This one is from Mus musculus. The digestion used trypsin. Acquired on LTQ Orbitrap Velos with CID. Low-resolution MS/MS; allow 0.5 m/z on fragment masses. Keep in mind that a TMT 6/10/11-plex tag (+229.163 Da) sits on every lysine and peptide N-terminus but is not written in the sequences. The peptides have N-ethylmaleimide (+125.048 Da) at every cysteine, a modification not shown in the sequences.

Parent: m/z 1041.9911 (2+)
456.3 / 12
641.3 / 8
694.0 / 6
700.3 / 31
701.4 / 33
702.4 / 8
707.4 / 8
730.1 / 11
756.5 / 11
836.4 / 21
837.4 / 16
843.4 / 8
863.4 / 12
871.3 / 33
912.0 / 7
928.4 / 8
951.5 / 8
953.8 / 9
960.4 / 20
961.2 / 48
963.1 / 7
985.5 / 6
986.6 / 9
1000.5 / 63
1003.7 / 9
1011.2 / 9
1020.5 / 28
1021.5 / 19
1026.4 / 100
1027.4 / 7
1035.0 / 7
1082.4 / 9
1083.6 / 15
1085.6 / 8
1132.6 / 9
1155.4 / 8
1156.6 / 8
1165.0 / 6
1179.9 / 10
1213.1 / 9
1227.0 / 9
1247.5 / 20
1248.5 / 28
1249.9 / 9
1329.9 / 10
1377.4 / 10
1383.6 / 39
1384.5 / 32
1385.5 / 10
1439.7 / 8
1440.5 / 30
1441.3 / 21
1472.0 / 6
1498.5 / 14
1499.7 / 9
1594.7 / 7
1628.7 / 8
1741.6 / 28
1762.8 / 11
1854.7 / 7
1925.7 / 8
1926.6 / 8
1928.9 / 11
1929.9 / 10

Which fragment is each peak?
456.3: b2; 700.3: b4; 707.4: y5; 836.4: y6; 871.3: y13^2+; 928.4: b5; 951.5: y7; 985.5: b6; 1132.6: b7; 1155.4: y9; 1247.5: b8; 1383.6: y10; 1384.5: y10 isotope; 1498.5: y11

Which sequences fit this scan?
ILEDCGFDEQQEFR
Match probability: 99%

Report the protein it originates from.
TBC1 domain family member 4 (Tbc1d4, Q8BYJ6), residues 306 to 319.